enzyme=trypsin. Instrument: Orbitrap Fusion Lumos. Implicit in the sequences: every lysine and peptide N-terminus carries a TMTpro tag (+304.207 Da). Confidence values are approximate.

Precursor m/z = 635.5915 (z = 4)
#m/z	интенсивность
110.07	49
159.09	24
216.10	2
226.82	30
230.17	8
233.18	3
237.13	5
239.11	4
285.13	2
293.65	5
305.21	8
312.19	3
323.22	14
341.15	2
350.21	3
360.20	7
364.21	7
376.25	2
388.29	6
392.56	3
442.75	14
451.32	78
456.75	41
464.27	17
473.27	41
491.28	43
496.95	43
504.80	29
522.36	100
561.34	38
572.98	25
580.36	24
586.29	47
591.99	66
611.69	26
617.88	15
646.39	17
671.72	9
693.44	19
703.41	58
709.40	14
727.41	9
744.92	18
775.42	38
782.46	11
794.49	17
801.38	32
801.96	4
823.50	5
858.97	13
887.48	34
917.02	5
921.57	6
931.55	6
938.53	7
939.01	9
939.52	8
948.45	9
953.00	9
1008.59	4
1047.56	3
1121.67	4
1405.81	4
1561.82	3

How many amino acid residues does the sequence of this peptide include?
19 residues long.

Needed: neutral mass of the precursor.
Multiplying (m/z − 1.00728) by 4 gives a neutral mass of 2538.337 Da.

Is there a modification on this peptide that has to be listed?
No, nothing to report.

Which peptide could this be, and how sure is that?
RHEPALLIGNWFSQPENAR
Estimated confidence: high
Next best: -

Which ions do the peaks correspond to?
| m/z | ion |
|---|---|
| 360.20 | y3 |
| 586.29 | y5 |
| 293.65 | y5++ |
| 801.38 | y7 |
| 948.45 | y8 |
| 727.41 | b3 |
| 364.21 | b3++ |
| 1008.59 | b6 |
| 504.80 | b6++ |
| 1121.67 | b7 |
| 561.34 | b7++ |
| 617.88 | b8++ |
| 646.39 | b9++ |
| 1405.81 | b10 |
| 703.41 | b10++ |
| 285.13 | y5-NH3++ |
| 580.36 | b2-H2O |
| 709.40 | b3-H2O |
| 341.15 | int. PEN |
| 110.07 | Imm-H |
| 159.09 | Imm-W |
| 305.21 | cleaved tag |
Another precursor seems to contribute: QNLDHFIIKDPTLVHTLEK [z=5] - y1 451.32, y3 693.44, b4 775.42, y4 794.49, y5 931.55